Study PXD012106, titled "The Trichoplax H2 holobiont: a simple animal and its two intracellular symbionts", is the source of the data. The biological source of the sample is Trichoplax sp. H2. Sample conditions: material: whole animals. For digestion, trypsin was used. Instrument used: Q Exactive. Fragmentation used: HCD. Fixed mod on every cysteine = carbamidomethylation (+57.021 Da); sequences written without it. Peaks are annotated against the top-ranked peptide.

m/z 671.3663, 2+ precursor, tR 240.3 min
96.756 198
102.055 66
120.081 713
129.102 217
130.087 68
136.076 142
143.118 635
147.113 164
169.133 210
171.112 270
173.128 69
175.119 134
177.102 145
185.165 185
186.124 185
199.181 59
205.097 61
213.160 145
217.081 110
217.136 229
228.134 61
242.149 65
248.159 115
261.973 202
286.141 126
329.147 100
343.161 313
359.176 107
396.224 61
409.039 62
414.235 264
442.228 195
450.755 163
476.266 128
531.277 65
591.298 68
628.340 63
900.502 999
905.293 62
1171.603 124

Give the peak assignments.
  147.113 y1 +K
  476.266 y4 +SEL
  591.298 y5 +D
  900.502 y8 +PLV
  450.755 y8^2+
  171.112 b2 +GL
  228.134 b3 +G
  343.161 b4 +D
  442.228 b5 +V
  129.102 y1-H2O
  130.087 y1-NH3
  143.118 a2
  414.235 a5
  185.165 LV-CO internal
  213.160 LV internal
  217.081 SE internal
  286.141 LGD internal
  102.055 E immonium

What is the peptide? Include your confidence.
GLGDVPLVDSELK
Match probability: 0.99